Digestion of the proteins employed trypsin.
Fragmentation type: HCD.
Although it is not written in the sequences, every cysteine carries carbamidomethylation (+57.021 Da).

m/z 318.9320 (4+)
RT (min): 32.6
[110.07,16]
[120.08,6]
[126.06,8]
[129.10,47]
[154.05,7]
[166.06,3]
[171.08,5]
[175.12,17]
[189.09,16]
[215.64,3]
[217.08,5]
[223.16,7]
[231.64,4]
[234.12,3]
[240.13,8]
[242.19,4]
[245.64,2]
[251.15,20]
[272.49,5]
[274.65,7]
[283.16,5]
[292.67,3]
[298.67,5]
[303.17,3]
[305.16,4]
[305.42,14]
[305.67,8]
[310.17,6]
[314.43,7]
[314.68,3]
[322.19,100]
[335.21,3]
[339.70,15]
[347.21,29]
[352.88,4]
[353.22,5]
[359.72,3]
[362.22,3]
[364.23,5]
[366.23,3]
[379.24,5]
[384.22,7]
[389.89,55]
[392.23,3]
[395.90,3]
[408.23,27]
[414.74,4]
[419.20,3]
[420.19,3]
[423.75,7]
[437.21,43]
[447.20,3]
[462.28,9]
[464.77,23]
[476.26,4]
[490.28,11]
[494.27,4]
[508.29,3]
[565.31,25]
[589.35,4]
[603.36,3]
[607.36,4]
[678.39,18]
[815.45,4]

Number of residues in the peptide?
Its length is 10 residues.

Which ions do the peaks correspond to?
175.12 y1 +R; 322.19 y2 +F; 437.21 y3 +D; 565.31 y4 +K; 283.16 y4(2+); 678.39 y5 +L; 339.70 y5(2+); 815.45 y6 +H; 408.23 y6(2+); 272.49 y6(3+); 464.77 y7(2+) +L; 352.88 y8(3+) +K; 395.90 y9(3+) +E; 217.08 b2 +SE; 476.26 b8(2+); 305.16 y2-NH3; 419.20 y3-H2O; 420.19 y3-NH3; 274.65 y4-NH3(2+); 189.09 a2; 314.43 p-H2O(4+); 314.68 p-NH3(4+); 223.16 int. LH-CO; 242.19 int. KL; 251.15 int. LH; 364.23 int. LHL; 379.24 int. KLH; 494.27 int. HLKD; 508.29 int. EKLH; 110.07 immonium H; 120.08 immonium F; 353.22 y8(3+) iso1

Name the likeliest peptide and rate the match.
- SEKLHLKDFR: high

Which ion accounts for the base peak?
The ion y2 accounts for m/z 322.19: the last 2 residues (FR), charge 1+.